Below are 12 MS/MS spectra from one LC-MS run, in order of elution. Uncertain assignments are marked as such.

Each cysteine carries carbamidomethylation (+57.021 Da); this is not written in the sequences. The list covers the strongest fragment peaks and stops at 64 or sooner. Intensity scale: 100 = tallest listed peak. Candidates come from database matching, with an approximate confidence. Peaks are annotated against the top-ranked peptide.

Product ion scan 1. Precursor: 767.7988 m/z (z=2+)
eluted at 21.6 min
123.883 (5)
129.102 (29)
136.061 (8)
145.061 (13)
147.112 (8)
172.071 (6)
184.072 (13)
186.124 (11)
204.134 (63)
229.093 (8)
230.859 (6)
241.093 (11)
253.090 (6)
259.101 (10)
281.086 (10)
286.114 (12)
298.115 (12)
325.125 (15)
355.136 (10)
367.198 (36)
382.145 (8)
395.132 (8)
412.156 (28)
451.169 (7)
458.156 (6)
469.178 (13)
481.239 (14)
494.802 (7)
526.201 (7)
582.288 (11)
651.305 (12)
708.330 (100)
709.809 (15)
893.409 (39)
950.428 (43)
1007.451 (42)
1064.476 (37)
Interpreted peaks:
  147.11 y1 +K
  204.13 y2 +G
  367.20 y3 +Y
  481.24 y4 +N
  582.29 y5 +T
  145.06 b2 +GS
  259.10 b4 +GG
  129.10 y1-H2O
  186.12 y2-H2O
  651.31 y6-H3PO4
  708.33 y7-H3PO4
  893.41 y9-H3PO4
  950.43 y10-H3PO4
  1007.45 y11-H3PO4
  1064.48 y12-H3PO4
  184.07 b3-H2O
  241.09 b4-H2O
  298.12 b5-H2O
  355.14 b6-H2O
  412.16 b7-H2O
  469.18 b8-H2O
  526.20 b9-H2O
  172.07 internal GGG
  229.09 internal GGGG
Peptide candidates: {"GSGGGGGGGGQGS(ph)TNYGK": "highly likely, 95%"}

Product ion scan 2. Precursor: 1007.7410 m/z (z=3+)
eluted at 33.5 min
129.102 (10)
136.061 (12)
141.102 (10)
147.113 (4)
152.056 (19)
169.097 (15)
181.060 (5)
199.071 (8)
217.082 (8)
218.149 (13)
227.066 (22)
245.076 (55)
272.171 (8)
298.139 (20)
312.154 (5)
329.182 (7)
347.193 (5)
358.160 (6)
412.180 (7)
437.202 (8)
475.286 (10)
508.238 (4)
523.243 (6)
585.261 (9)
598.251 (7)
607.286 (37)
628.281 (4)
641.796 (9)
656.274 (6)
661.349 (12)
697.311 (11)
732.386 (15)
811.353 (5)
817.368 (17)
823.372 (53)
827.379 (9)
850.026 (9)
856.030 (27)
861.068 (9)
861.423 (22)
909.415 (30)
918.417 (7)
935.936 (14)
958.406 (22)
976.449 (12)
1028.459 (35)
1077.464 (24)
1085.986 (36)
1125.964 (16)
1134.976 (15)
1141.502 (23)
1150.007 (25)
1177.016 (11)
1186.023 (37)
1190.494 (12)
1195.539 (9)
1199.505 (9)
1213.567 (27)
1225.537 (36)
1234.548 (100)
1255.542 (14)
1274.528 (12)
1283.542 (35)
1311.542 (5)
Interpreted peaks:
  147.11 y1 +K
  218.15 y2 +A
  347.19 y3 +E
  475.29 y4 +K
  661.35 y6 +GE
  732.39 y7 +A
  861.42 y8 +E
  976.45 y9 +D
  1311.54 y12 +PAS(ph)
  656.27 y12²⁺
  245.08 b2 +ED
  358.16 b3 +L
  129.10 y1-H2O
  329.18 y3-H2O
  523.24 y10-H3PO4²⁺
  1213.57 y12-H3PO4
  607.29 y12-H3PO4²⁺
  1134.98 y21-H3PO4²⁺
  1199.51 y22-H3PO4²⁺
  1283.54 y24-H3PO4²⁺
  227.07 b2-H2O
  437.20 b4-H2O
  508.24 b5-H2O
  217.08 a2
  298.14 internal PAE
  412.18 internal PAEN
Peptide candidates: {"EDLPAENGETKTEES(ph)PAS(ph)DEAGEKEAK": "highly likely, 85%", "EDLPAENGETKT(ph)EESPAS(ph)DEAGEKEAK": "less likely, 5%", "EDLPAENGET(ph)KTEESPAS(ph)DEAGEKEAK": "less likely, 5%"}
Same sequence; the site is what is uncertain.

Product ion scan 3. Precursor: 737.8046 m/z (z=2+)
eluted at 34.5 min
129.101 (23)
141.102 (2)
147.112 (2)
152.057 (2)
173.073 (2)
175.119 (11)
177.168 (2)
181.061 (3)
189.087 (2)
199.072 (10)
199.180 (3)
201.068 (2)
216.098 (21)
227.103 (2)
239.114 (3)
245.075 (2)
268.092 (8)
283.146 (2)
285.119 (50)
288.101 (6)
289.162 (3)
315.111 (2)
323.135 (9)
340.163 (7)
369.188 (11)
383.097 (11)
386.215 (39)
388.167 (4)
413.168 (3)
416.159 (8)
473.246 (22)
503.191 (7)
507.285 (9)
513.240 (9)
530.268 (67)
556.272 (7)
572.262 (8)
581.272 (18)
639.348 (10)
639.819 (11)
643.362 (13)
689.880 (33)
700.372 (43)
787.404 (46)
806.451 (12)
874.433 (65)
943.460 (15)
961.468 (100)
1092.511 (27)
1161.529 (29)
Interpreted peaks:
  175.12 y1 +R
  289.16 y2 +N
  386.22 y3 +P
  473.25 y4 +S
  530.27 y5 +G
  700.37 y7 +GL
  787.40 y8 +S
  874.43 y9 +S
  961.47 y10 +S
  1092.51 y11 +M
  216.10 b2 +TN
  383.10 b3 +S(ph)
  369.19 y3-NH3
  513.24 y5-NH3
  943.46 y10-H2O
  1161.53 y12-H3PO4
  581.27 y12-H3PO4²⁺
  199.07 b2-NH3
  285.12 b3-H3PO4
  416.16 b4-H3PO4
  503.19 b5-H3PO4
Peptide candidates: {"TNS(ph)MSSSGLGSPNR": "almost certain, 99%"}

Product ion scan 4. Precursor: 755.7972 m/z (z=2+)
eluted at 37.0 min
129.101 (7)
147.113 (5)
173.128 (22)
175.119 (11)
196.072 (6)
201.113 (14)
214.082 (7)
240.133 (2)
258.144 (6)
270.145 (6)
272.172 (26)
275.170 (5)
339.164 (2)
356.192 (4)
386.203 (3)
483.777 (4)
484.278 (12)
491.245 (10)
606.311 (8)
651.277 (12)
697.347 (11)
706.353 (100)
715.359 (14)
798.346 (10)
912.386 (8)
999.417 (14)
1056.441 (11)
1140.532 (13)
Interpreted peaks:
  147.11 y1 +K
  275.17 y2 +Q
  491.25 y4 +SE
  651.28 y5 +C
  798.35 y6 +F
  912.39 y7 +N
  999.42 y8 +S
  1056.44 y9 +G
  129.10 y1-H2O
  258.14 y2-NH3
  386.20 y3-H2O
  270.15 b3-H3PO4
  173.13 a2
Peptide candidates: {"SLS(ph)SGSNFCSEQK": "about even, 55%", "S(ph)LSSGSNFCSEQK": "less likely, 35%", "SLSS(ph)GSNFCSEQK": "less likely, 10%"}
Same sequence; the site is what is uncertain.

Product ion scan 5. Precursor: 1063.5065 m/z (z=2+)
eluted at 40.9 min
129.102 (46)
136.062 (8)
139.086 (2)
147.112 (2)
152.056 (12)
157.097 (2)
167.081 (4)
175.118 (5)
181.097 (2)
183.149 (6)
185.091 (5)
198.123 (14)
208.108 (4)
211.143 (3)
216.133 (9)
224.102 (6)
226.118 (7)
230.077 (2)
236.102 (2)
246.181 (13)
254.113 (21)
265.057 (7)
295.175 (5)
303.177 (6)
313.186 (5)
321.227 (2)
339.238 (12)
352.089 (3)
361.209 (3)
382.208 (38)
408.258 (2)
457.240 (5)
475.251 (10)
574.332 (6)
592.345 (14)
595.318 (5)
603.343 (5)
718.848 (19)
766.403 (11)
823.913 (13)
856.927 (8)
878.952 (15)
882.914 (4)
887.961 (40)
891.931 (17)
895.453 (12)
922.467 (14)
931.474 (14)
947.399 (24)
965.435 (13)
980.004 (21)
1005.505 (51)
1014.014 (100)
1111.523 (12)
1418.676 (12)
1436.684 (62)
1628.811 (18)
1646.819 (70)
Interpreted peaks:
  147.11 y1 +K
  246.18 y2 +V
  361.21 y3 +D
  475.25 y4 +N
  603.34 y5 +K
  766.40 y6 +Y
  895.45 y7 +E
  1111.52 y9 +TD
  1436.68 y12 +PEV
  718.85 y12²⁺
  1646.82 y14 +PL
  823.91 y14²⁺
  887.96 y15²⁺ +K
  931.47 y16²⁺ +S
  980.00 y17²⁺ +P
  265.06 b2 +S(ph)P
  352.09 b3 +S
  129.10 y1-H2O
  457.24 y4-H2O
  1418.68 y12-H2O
  1628.81 y14-H2O
  878.95 y15-H2O²⁺
  922.47 y16-H2O²⁺
  167.08 b2-H3PO4
  254.11 b3-H3PO4
  382.21 b4-H3PO4
  592.35 b6-H3PO4
  891.93 b16-H3PO4²⁺
  157.10 internal PS-CO
  183.15 internal PL-CO
  185.09 internal PS
  198.12 internal SK-H2O
  211.14 internal PL
  216.13 internal SK
  230.08 internal ND
  295.18 internal PSK-H2O
  313.19 internal PSK
  339.24 internal KPL
Peptide candidates: {"S(ph)PSKPLPEVTDEYKNDVK": "highly likely, 95%"}

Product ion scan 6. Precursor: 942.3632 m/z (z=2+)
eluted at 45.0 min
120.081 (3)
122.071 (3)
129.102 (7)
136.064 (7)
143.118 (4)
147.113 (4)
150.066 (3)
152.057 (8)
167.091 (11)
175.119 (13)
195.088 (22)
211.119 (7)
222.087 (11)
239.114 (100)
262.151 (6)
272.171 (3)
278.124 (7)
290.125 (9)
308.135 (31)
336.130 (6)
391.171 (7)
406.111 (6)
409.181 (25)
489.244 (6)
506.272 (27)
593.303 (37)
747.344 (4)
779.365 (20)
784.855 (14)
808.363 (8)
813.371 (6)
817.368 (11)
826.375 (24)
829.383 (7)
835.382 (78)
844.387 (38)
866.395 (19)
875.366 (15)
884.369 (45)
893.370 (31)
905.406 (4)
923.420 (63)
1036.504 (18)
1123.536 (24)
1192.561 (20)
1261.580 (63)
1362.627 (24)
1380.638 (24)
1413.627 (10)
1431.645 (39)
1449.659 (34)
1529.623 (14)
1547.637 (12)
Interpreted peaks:
  175.12 y1 +R
  262.15 y2 +S
  506.27 y4 +PF
  593.30 y5 +S
  779.37 y7 +GE
  866.40 y8 +S
  923.42 y9 +G
  1036.50 y10 +L
  1123.54 y11 +S
  239.11 b2 +TH
  406.11 b3 +S(ph)
  489.24 y4-NH3
  905.41 y9-H2O
  1192.56 y12-H3PO4
  1380.64 y14-H3PO4
  1547.64 y15-H3PO4
  308.14 b3-H3PO4
  409.18 b4-H3PO4
  211.12 a2
  893.37 precursor-H3PO4²⁺
  120.08 imm(F)
Peptide candidates: {"THS(ph)TSS(ph)SLGSGESPFSR": "highly likely, 85%", "THS(ph)TS(ph)SSLGSGESPFSR": "less likely, 10%"}
Same sequence; the site is what is uncertain.

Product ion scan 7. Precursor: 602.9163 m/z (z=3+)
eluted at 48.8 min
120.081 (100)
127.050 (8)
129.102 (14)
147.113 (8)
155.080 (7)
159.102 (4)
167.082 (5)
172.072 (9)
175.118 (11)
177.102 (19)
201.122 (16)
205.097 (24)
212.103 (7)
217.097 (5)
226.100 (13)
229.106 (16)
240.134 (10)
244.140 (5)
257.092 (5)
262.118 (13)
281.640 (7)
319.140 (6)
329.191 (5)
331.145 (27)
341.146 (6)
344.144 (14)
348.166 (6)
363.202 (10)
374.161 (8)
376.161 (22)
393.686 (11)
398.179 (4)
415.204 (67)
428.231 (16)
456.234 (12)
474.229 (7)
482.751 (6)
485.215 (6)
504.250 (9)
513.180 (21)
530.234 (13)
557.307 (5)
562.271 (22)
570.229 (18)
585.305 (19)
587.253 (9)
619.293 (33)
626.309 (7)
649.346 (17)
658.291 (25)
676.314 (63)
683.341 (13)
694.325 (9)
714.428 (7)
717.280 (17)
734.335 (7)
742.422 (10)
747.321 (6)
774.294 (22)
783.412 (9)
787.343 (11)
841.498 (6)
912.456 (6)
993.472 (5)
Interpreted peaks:
  175.12 y1 +R
  513.18 y4 +GNS(ph)
  257.09 y4²⁺
  774.29 y7 +GGF
  205.10 b2 +FG
  262.12 b3 +G
  376.16 b4 +N
  530.23 b6 +PG
  587.25 b7 +G
  244.14 y2-H3PO4
  415.20 y4-H3PO4
  562.27 y5-H3PO4
  281.64 y5-H3PO4²⁺
  619.29 y6-H3PO4
  676.31 y7-H3PO4
  570.23 b7-NH3
  177.10 a2
  348.17 a4
  155.08 internal PG
  172.07 internal GN
  212.10 internal NP
  319.14 internal FGN
  120.08 imm(F)
Peptide candidates: {"FGGNPGGFGNQGGFGNS(ph)R": "almost certain, 99%"}

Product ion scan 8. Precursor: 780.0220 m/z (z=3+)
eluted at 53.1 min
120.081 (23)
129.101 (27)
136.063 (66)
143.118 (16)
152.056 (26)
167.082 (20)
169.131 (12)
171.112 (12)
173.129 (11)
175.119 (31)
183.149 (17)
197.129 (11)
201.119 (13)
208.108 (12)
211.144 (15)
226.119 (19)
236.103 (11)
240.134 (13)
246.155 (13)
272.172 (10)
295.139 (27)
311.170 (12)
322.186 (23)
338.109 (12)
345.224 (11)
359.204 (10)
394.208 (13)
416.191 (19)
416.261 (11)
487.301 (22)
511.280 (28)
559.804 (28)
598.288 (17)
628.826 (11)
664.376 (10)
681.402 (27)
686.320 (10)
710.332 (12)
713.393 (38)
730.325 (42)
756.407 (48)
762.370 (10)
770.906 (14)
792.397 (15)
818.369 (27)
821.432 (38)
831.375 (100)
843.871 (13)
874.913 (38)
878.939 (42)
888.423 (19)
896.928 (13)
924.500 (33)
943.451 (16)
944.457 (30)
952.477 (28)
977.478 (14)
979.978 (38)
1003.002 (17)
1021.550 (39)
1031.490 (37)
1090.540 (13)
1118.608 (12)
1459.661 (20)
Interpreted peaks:
  175.12 y1 +R
  246.16 y2 +A
  345.22 y3 +V
  416.26 y4 +A
  487.30 y5 +A
  730.33 y6 +Y(ph)
  831.38 y7 +T
  416.19 y7²⁺
  944.46 y8 +I
  1031.49 y9 +S
  1459.66 y13
  888.42 y16²⁺ +STK
  171.11 b2 +AV
  338.11 b3 +S(ph)
  943.45 y17-H2O²⁺
  240.13 b3-H3PO4
  143.12 a2
Peptide candidates: {"AVS(ph)PQSTKPMAESITY(ph)AAVAR": "almost certain, 98%"}

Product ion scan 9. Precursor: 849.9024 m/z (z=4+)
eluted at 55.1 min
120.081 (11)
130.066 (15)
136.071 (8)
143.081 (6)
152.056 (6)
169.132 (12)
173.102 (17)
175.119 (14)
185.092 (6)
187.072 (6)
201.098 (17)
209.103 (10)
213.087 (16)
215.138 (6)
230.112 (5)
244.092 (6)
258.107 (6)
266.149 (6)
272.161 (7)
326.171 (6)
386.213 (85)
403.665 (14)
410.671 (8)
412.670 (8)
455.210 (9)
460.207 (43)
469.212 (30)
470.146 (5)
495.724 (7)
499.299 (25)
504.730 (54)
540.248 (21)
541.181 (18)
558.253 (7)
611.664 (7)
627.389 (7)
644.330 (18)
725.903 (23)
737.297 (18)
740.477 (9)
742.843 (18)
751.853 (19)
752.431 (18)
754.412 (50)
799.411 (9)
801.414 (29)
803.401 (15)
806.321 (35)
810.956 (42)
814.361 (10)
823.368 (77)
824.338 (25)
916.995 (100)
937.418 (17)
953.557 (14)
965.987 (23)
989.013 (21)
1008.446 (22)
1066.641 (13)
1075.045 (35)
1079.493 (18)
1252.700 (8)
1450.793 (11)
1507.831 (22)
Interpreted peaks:
  175.12 y1 +R
  386.21 y3 +PN
  499.30 y4 +I
  627.39 y5 +K
  740.48 y6 +L
  803.40 y15²⁺
  965.99 y18²⁺ +PDI
  644.33 y18³⁺
  209.10 b2 +AH
  541.18 b5 +CGD
  737.30 b7 +PV
  824.34 b8 +S
  412.67 b8²⁺
  937.42 b9 +L
  469.21 b9²⁺
  1008.45 b10 +A
  504.73 b10²⁺
  1079.49 b11 +A
  540.25 b11²⁺
  953.56 y9-H3PO4
  1066.64 y10-H3PO4
  1252.70 y12-H3PO4
  1450.79 y14-H3PO4
  725.90 y14-H3PO4²⁺
  1507.83 y15-H3PO4
  754.41 y15-H3PO4²⁺
  810.96 y16-H3PO4²⁺
  917.00 y18-H3PO4²⁺
  989.01 y20-H3PO4²⁺
  1075.05 y22-H3PO4²⁺
  806.32 b8-H2O
  403.67 b8-H2O²⁺
  460.21 b9-H2O²⁺
  495.72 b10-H2O²⁺
  143.08 internal AA
  185.09 internal SP
  187.07 internal GE
  213.09 internal DP
  244.09 internal AGD
  272.16 internal SLA
  326.17 internal PDI
  470.15 internal HCGD
Peptide candidates: {"AHCGDPVSLAAAGDGSPDIGPTGELS(ph)GSLKIPNR": "more likely than not, 65%", "AHCGDPVSLAAAGDGSPDIGPTGELSGS(ph)LKIPNR": "less likely, 30%"}
Same sequence; the site is what is uncertain.

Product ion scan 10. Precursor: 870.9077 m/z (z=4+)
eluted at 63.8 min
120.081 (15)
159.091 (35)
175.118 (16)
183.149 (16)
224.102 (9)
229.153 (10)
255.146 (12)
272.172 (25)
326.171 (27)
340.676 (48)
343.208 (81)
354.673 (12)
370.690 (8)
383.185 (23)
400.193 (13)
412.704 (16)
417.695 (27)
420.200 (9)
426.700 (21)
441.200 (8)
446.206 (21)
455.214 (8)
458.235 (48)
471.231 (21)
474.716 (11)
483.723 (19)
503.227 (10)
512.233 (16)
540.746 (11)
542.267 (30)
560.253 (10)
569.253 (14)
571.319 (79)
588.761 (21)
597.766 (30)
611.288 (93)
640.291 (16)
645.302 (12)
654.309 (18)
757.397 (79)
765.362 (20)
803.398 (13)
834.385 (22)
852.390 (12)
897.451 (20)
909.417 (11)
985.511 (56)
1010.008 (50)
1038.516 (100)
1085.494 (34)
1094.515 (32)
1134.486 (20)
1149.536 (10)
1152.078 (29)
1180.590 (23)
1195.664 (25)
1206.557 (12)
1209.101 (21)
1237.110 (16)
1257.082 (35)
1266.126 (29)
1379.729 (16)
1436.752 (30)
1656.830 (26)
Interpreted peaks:
  175.12 y1 +R
  272.17 y2 +P
  343.21 y3 +A
  458.24 y4 +D
  571.32 y5 +L
  757.40 y6 +W
  985.51 y8 +DL
  1379.73 y12
  1436.75 y13 +G
  1656.83 y15 +GY
  897.45 y16²⁺ +H
  1010.01 y19²⁺ +PGA
  1038.52 y20²⁺ +G
  1152.08 y23²⁺ +GGL
  1180.59 y24²⁺ +G
  1209.10 y25²⁺ +G
  1266.13 y27²⁺ +GG
  400.19 b3 +RNE
  471.23 b4 +A
  542.27 b5 +A
  255.15 y2-NH3
  370.69 y6-NH3²⁺
  611.29 b6-H3PO4
  354.67 b7-H3PO4²⁺
  765.36 b8-H3PO4
  383.19 b8-H3PO4²⁺
  852.39 b9-H3PO4
  426.70 b9-H3PO4²⁺
  909.42 b10-H3PO4
  455.21 b10-H3PO4²⁺
  483.72 b11-H3PO4²⁺
  512.23 b12-H3PO4²⁺
  540.75 b13-H3PO4²⁺
  569.25 b14-H3PO4²⁺
  597.77 b15-H3PO4²⁺
  654.31 b16-H3PO4²⁺
  1134.49 b26-H2O²⁺
  1257.08 b29-H3PO4²⁺
  326.17 internal PID
  420.20 internal PGAHG
  159.09 imm(W)
Peptide candidates: {"RNEAAS(ph)PGSGGGGGGLGPGAHGYGPSPIDLWLDAPR": "almost certain, 99%"}

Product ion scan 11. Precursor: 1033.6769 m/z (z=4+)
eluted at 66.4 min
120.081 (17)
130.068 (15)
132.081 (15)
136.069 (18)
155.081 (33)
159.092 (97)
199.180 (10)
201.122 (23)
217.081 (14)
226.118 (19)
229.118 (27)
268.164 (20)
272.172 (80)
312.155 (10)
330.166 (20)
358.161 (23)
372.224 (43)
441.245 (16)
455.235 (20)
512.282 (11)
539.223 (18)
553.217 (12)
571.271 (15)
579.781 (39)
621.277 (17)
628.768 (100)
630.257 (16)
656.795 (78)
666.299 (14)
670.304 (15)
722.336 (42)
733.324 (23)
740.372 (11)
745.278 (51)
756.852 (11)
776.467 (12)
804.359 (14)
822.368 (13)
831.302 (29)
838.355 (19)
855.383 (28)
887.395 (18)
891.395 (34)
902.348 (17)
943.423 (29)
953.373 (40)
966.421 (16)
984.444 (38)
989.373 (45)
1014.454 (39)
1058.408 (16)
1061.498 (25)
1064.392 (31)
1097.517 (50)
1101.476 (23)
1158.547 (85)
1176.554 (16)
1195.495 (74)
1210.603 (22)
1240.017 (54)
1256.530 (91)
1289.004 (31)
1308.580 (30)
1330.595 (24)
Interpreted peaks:
  272.17 y2 +PR
  553.22 y4 +NS(ph)
  831.30 y6 +YD
  902.35 y7 +A
  989.37 y8 +S
  1256.53 y11 +PGL
  628.77 y11²⁺
  217.08 b2 +DT
  630.26 b5 +FEH
  745.28 b6 +D
  1058.41 b9 +PSE
  1289.00 b23²⁺
  455.24 y4-H3PO4
  733.32 y6-H3PO4
  804.36 y7-H3PO4
  891.40 y8-H3PO4
  1061.50 y10-H3PO4
  1158.55 y11-H3PO4
  579.78 y11-H3PO4²⁺
  1240.02 b23-H3PO4²⁺
  155.08 internal PG
  201.12 internal LS
  229.12 internal ID
  268.16 internal PGL
  358.16 internal IDE
  120.08 imm(F)
  159.09 imm(W)
Peptide candidates: {"DTFEHDPSES(ph)IDEFNKSSATSGDIWPGLSAYDNS(ph)PR": "about even, 40%", "DTFEHDPSESIDEFNKSS(ph)ATSGDIWPGLSAYDNS(ph)PR": "less likely, 10%", "DTFEHDPSESIDEFNKS(ph)SATSGDIWPGLSAYDNS(ph)PR": "less likely, 10%", "DTFEHDPSESIDEFNKSSATS(ph)GDIWPGLSAYDNS(ph)PR": "less likely, 10%", "anything else": "less likely, 30%"}
Same sequence; the site is what is uncertain.

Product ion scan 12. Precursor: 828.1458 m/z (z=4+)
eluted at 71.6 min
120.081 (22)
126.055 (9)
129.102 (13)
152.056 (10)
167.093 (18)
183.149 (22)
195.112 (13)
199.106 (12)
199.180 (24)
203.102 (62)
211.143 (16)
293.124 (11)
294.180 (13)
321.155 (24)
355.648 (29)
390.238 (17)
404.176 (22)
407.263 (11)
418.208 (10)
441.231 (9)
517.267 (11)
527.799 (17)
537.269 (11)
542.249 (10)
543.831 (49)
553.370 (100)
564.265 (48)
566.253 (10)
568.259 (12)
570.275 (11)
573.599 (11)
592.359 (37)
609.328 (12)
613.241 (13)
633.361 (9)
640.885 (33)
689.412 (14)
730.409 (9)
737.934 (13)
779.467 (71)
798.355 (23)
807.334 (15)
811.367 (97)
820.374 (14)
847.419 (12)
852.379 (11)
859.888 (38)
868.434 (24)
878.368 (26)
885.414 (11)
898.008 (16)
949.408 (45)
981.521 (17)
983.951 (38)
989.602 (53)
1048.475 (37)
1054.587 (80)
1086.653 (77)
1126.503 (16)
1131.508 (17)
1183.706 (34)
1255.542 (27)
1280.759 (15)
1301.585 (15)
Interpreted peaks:
  553.37 y5
  779.47 y7 +PE
  390.24 y7²⁺
  989.60 y9 +PL
  1086.65 y10 +P
  543.83 y10²⁺
  1183.71 y11 +P
  592.36 y11²⁺
  1280.76 y12 +P
  640.89 y12²⁺
  689.41 y13²⁺ +P
  737.93 y14²⁺ +P
  807.33 b7
  878.37 b8 +A
  949.41 b9 +A
  1048.48 b10 +V
  129.10 y1-H2O
  898.01 y18-H3PO4²⁺
  183.15 internal PL-CO
  195.11 internal PP
  211.14 internal PL
  294.18 internal PPV
  407.26 internal PPVL
  613.24 internal PPGS(ph)PP
  633.36 internal PEPPVL
Peptide candidates: {"YPLCSADAAVSTT(ph)PPGS(ph)PPPPPPLPEPPVLK": "more likely than not, 75%", "YPLCSADAAVST(ph)TPPGS(ph)PPPPPPLPEPPVLK": "less likely, 10%", "anything else": "less likely, 15%"}
Same sequence; the site is what is uncertain.

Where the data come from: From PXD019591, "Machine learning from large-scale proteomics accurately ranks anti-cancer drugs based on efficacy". The sample analysed here came from Homo sapiens. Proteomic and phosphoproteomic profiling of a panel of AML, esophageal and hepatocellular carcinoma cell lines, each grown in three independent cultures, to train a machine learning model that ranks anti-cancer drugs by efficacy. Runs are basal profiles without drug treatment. Conditions of this sample: material: cancer cell line. Proteins were proteolysed with trypsin. The instrument was Q Exactive Plus.